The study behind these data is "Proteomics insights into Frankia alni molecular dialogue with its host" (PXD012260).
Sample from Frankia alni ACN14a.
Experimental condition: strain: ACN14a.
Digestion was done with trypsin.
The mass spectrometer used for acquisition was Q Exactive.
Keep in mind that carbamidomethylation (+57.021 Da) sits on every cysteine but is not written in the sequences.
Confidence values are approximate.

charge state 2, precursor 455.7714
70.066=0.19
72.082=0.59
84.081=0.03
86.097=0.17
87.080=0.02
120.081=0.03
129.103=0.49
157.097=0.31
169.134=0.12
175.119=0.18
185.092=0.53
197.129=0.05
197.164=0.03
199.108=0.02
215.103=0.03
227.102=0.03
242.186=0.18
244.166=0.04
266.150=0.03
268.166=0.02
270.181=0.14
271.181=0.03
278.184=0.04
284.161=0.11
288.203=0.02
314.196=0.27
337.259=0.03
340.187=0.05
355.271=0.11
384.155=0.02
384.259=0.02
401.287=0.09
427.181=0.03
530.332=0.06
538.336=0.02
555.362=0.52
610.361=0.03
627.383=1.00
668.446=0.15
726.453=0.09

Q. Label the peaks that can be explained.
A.
- 70.066: imm P
- 72.082: imm V
- 86.097: imm L/I
- 157.097: a2
- 169.134: int PV-28
- 175.119: y1
- 185.092: b2
- 197.129: int PV
- 199.108: int PE-28
- 227.102: int PE
- 266.150: b3-18
- 284.161: b3
- 288.203: y2
- 314.196: y5^2
- 340.187: int PEL
- 384.259: y3-17
- 401.287: y3
- 530.332: y4
- 610.361: y5-17
- 627.383: y5
- 726.453: y6

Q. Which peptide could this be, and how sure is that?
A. {"SPVPELLR": "confident"}

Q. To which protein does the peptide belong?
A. Stress-inducible protein putative adenine nucleotide-binding domain (FRAAL4243, Q0RHY8), residues 87 to 94.